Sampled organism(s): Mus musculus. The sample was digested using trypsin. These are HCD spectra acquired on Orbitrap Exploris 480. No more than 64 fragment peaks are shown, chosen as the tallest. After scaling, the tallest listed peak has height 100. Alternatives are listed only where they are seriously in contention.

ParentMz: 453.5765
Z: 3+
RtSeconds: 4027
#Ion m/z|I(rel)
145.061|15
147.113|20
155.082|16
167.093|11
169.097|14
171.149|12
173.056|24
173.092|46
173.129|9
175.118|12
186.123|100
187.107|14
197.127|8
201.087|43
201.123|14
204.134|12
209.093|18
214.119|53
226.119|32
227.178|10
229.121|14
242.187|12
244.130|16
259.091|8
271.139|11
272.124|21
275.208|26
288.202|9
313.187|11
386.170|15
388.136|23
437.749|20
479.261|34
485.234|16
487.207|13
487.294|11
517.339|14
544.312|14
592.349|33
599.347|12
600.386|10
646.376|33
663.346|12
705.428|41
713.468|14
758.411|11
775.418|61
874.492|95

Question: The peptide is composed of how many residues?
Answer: The peptide has 12 residues.

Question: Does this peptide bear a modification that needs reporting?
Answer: No, none to report.

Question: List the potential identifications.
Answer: DGVNVVEEEIKK
Posterior probability: 99%

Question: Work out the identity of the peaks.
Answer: y1 147.113 | y2 275.208 | y4 517.339 | y5 646.376 | y6 775.418 | y7 874.492 | y7²⁺ 437.749 | y9²⁺ 544.312 | b2 173.056 | b3 272.124 | b4 386.170 | b5 485.234 | a2 145.061 | a3 244.130 | int GVN 271.139 | int VNV 313.187 | int EEE 388.136 | int VEEE 487.207

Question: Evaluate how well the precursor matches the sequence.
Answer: The calculated m/z is 453.5769, so the error is -0.9 ppm.

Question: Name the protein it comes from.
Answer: BMP-2-inducible protein kinase (Bmp2k, Q91Z96), residues 209 to 220.

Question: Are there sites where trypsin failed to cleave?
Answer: The chain stayed uncut after K11, which makes 1.